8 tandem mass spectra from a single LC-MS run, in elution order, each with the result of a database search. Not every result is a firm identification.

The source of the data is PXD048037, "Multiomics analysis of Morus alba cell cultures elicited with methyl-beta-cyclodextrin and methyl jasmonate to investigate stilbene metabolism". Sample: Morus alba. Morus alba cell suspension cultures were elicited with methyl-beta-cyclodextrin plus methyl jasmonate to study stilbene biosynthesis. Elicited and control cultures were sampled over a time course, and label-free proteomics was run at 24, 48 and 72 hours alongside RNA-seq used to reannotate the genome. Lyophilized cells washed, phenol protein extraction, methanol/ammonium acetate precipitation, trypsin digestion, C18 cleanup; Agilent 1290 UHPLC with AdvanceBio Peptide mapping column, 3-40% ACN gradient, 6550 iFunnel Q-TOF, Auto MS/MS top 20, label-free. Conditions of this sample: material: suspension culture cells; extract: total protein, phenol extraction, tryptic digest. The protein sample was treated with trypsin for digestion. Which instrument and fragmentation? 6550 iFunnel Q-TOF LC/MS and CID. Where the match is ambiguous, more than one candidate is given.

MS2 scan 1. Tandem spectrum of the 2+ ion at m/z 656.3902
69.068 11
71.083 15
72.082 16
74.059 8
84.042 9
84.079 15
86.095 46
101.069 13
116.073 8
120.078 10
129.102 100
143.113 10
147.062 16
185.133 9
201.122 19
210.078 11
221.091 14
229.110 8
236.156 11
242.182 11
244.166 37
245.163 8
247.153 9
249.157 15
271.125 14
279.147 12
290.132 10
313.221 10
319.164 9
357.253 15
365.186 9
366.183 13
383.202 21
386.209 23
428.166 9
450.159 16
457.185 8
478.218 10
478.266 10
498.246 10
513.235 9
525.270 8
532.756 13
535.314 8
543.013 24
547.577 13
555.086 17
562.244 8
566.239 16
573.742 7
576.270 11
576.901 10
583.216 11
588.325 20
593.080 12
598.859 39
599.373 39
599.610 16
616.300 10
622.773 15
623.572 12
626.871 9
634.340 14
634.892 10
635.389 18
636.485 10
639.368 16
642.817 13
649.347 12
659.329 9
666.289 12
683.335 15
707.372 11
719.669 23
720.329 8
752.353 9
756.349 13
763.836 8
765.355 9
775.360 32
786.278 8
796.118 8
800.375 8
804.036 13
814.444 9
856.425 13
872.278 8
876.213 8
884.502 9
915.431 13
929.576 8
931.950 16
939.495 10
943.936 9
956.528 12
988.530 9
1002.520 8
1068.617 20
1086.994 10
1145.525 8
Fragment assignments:
y1 +P: 116.073
y2 +K: 244.166
y3 +L: 357.253
y9: 929.576
b3 +[+43.0058]-NPK: 383.202
b7++: 386.209
b8 +I: 884.502
b9++ +A: 478.266
b10 +L: 1068.617
b11++ +K: 598.859
b3-NH3: 366.183
imm(L/I): 86.095
imm(F): 120.078
Peptide: [+43.0058]-NPKFGLAIALKP
Chance of being right: 0.40
Competing matches: NPK[+43.0058]FGLAIALKP (0.35)
Same sequence; the site is what is uncertain.
Observed mass: 1310.766 Da

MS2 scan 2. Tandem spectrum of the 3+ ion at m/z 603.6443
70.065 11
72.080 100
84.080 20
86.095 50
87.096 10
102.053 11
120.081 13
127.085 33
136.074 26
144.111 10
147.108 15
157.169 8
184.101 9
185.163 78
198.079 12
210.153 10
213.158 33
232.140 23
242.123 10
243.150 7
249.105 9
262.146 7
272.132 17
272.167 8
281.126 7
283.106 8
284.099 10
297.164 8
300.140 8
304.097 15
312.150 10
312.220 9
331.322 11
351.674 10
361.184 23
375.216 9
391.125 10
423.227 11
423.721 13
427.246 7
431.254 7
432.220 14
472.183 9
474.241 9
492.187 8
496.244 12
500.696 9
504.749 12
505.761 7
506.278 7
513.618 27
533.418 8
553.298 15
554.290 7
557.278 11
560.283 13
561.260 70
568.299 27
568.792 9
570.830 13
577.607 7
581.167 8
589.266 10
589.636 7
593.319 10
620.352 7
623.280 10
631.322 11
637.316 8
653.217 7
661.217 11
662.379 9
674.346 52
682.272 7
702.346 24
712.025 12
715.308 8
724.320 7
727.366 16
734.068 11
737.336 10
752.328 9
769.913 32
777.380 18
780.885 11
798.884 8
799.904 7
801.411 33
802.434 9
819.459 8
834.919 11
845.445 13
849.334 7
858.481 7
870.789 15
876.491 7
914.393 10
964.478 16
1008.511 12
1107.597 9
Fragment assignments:
y2 +GR: 232.140
y3 +E: 361.184
y4 +A: 432.220
y5 +E: 561.260
y6 +I: 674.346
y7 +K[+43.0058]: 845.445
y7++: 423.227
y8 +Y: 1008.511
y8++: 504.749
y9++ +V: 554.290
y14++: 798.884
b2 +VL: 213.158
b7: 702.346
b8 +V: 801.411
b9 +Y: 964.478
b10++ +K[+43.0058]: 568.299
y5-H2O++: 272.132
y8-NH3++: 496.244
b14-NH3++: 780.885
a2: 185.163
int(GMD): 304.097
int(SGMD): 391.125
imm(V): 72.080
imm(L/I): 86.095
imm(Y): 136.074
Peptide: VLSGMDVVYK[+43.0058]IEAEGR
Chance of being right: 0.90
Precursor error: -1.5 ppm; Observed mass: 1807.911 Da

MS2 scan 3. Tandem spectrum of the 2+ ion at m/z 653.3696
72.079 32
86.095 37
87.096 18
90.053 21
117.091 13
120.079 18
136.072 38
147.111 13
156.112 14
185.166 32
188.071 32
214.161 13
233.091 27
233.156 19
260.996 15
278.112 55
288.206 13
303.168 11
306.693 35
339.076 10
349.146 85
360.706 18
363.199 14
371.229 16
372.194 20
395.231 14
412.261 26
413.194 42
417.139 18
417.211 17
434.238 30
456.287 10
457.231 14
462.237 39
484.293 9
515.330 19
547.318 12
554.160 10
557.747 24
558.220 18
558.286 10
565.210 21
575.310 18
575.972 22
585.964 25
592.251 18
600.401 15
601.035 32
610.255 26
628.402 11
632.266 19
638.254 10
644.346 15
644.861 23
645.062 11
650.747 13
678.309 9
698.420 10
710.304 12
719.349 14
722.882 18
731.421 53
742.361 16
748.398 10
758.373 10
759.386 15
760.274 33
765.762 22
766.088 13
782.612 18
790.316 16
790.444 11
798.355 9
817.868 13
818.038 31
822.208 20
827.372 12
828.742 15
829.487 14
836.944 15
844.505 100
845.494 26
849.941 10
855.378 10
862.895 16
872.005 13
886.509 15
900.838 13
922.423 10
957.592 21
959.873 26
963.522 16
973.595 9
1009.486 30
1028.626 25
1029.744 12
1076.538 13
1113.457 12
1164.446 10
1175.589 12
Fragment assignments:
y2 +IR: 288.206
y5 +GAV: 515.330
y6 +I: 628.402
y7 +C: 731.421
y8 +L: 844.505
y9 +I: 957.592
y10 +A: 1028.626
b2 +YN: 278.112
b3 +A: 349.146
b4 +I: 462.237
b5 +L: 575.310
b5-NH3: 558.286
a4: 434.238
parent-NH3++: 644.861
imm(V): 72.079
imm(L/I): 86.095
Peptide: YNAILCIGAVIR
Chance of being right: 0.99
Precursor error: -2.2 ppm; Observed mass: 1304.725 Da

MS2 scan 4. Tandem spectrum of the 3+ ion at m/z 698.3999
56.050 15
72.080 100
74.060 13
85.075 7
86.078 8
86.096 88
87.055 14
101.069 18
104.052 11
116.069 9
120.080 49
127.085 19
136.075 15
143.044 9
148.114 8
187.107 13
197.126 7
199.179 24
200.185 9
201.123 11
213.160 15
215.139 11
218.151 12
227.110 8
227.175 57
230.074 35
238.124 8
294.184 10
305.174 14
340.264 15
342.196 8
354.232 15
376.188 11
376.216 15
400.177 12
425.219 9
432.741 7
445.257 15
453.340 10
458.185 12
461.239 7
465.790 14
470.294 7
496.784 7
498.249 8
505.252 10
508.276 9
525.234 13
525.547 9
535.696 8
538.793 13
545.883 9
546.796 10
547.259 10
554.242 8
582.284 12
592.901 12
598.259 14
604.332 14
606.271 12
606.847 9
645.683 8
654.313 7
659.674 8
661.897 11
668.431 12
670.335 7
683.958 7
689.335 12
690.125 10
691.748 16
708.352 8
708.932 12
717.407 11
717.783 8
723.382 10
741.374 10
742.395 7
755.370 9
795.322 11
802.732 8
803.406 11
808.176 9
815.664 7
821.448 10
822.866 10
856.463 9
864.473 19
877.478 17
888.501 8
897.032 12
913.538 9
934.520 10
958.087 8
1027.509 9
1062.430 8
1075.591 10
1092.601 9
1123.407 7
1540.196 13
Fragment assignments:
y1++ +K: 74.060
y2 +A: 218.151
y4 +AS: 376.216
y5 +E: 505.252
y6 +V: 604.332
y7 +I: 717.407
y8 +F: 864.473
y8++: 432.741
y10 +GK[+43.0058]: 1092.601
y10++: 546.796
y17++: 877.478
b2 +IL: 227.175
b3 +I: 340.264
b4 +I: 453.340
b7 +GGT: 668.431
b9 +GY: 888.501
y2-NH3: 201.123
y10-NH3: 1075.591
b12-NH3++: 606.847
a2: 199.179
int(IV): 213.160
imm(V): 72.080
imm(L/I): 86.096
imm(F): 120.080
imm(Y): 136.075
Peptide: ILIIGGTGYIGK[+43.0058]FIVEASAK
Chance of being right: 0.85
Precursor error: -7.3 ppm; Observed mass: 2092.178 Da

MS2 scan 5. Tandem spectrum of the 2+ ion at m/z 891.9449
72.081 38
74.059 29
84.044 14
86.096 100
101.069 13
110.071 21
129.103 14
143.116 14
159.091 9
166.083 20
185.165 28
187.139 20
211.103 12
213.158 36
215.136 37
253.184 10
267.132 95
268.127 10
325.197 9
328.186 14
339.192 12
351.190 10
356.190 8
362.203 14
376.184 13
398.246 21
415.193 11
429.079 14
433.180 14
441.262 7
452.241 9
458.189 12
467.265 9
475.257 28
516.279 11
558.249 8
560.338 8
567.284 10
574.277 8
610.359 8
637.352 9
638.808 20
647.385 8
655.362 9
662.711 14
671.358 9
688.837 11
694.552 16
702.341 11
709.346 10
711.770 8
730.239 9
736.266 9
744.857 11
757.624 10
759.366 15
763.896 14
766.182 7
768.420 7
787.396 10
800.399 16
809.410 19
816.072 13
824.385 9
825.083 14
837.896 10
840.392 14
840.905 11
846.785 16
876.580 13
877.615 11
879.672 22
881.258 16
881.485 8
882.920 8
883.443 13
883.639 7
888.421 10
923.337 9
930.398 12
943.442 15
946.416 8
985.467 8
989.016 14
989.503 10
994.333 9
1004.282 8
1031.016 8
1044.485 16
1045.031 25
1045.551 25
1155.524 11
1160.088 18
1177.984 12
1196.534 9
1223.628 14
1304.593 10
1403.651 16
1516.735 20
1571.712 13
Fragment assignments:
y1 +F: 166.083
y2 +T: 267.132
y7: 824.385
b2 +VL: 213.158
b3 +D: 328.186
b4 +F: 475.257
b12: 1403.651
b12++: 702.341
b13 +L: 1516.735
b14++ +T: 809.410
y3-H2O: 362.203
y8-H2O: 943.442
b14-H2O++: 800.399
a2: 185.165
parent-H2O++: 882.920
parent-NH3++: 883.443
int(LDF): 376.184
imm(V): 72.081
imm(T): 74.059
imm(E-H2O): 84.044
imm(L/I): 86.096
imm(H): 110.071
Peptide: VLDFLSFHPESMLTF
Chance of being right: 0.99
Precursor error: +3.0 ppm; Observed mass: 1781.875 Da

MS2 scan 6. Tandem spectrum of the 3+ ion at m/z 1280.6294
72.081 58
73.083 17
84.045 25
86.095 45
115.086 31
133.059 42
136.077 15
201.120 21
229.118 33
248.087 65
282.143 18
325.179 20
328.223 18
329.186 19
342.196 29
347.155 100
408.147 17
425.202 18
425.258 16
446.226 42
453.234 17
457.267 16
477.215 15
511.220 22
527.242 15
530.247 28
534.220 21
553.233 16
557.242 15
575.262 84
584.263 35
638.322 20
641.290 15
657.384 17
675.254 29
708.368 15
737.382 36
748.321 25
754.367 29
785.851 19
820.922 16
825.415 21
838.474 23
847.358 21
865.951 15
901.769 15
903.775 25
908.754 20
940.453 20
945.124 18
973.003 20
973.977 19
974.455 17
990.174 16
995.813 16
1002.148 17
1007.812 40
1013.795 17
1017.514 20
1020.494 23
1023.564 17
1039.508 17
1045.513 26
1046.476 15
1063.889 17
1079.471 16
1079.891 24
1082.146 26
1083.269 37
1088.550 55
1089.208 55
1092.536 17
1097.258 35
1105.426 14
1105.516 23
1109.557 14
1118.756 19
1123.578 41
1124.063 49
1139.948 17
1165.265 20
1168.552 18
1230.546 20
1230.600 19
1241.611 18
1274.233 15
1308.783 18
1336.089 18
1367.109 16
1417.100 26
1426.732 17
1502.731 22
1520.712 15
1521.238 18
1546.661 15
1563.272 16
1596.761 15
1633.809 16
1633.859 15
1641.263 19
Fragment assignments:
y1 +N: 133.059
y2 +D: 248.087
y3 +V: 347.155
y4 +V: 446.226
y5 +E: 575.262
y22++: 1230.600
b5: 527.242
b6 +G: 584.263
b7 +G: 641.290
b8 +L: 754.367
b9 +A: 825.415
b12 +NVA: 1109.557
b22++: 1088.550
b23++ +A: 1124.063
b11-H2O: 1020.494
b12-NH3: 1092.536
int(TLI): 328.223
int(TLIE): 457.267
imm(V): 72.081
imm(E-H2O): 84.045
imm(L/I): 86.095
imm(Y): 136.077
Peptide: SDVPQGGLANVAATVMN[+0.9840]LHGLEAPSNYETTLIEVVDN
Chance of being right: 0.45
Competing matches: SDVPQGGLAN[+0.9840]VAATVMNLHGLEAPSNYETTLIEVVDN (0.25); SDVPQGGLANVAATVMNLHGLEAPSN[+0.9840]YETTLIEVVDN (0.05)
Same sequence; the site is what is uncertain.
Observed mass: 3838.866 Da

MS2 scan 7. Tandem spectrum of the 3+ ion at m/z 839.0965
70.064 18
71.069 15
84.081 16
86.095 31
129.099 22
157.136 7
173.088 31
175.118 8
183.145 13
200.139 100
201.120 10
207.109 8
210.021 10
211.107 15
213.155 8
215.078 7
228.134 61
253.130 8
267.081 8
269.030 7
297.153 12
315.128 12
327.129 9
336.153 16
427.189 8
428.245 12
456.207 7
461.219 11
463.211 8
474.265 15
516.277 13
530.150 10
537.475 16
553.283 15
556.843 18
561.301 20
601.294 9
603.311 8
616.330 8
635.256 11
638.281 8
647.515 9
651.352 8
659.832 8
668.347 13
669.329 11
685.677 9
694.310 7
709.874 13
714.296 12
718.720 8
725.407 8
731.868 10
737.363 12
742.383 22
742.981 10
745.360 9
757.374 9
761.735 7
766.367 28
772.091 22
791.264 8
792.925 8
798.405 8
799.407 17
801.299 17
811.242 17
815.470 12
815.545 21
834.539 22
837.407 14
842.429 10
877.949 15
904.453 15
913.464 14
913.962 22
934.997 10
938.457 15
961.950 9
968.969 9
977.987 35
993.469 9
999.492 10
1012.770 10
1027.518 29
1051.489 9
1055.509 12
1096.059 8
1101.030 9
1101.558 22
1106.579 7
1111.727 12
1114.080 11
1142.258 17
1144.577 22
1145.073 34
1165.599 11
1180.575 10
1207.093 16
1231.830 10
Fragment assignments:
y1 +R: 175.118
y4 +GLE: 474.265
y5 +E: 603.311
y6 +Y: 766.367
y7 +A: 837.407
y8 +T: 938.457
y13++: 742.383
y15++ +SL: 842.429
y16++ +A: 877.949
y17++ +A: 913.464
y18++ +E: 977.987
y19++ +V: 1027.518
y21++ +SF: 1144.577
b2 +NL: 228.134
b5 +SFV: 561.301
y8-NH3++: 461.219
y17-H2O++: 904.453
y18-H2O++: 968.969
b2-NH3: 211.107
b3-H2O: 297.153
a2: 200.139
int(AIE[+21.9819]): 336.153
imm(P): 70.064
imm(L/I): 86.095
y17++ iso1: 913.962
y21++ iso1: 1145.073
Peptide: NLSFVEAASLPLAIETAYEGLER with a sodium ion in place of a proton (+21.982 Da); the site is not settled
Chance of being right: 0.90
Observed mass: 2514.268 Da

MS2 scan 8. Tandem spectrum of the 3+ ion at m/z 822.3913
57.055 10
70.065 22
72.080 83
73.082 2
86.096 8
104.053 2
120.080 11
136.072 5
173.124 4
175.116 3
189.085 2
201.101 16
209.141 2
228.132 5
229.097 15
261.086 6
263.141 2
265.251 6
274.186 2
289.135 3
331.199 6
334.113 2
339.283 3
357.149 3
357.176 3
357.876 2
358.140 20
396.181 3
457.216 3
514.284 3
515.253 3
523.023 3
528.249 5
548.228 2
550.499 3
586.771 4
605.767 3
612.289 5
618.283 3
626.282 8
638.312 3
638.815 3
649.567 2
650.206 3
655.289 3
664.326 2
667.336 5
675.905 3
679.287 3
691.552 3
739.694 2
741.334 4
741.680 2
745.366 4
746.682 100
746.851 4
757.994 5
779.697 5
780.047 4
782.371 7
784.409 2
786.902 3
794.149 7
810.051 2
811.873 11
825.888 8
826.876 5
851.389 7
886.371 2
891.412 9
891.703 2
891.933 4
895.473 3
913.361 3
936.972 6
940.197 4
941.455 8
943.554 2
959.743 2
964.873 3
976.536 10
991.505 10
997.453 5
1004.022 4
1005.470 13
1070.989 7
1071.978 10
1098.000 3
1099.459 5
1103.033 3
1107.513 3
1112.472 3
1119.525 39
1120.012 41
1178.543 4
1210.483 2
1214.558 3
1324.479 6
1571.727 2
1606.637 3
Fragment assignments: no assignments
Peptide: no confident match
Observed mass: 2464.152 Da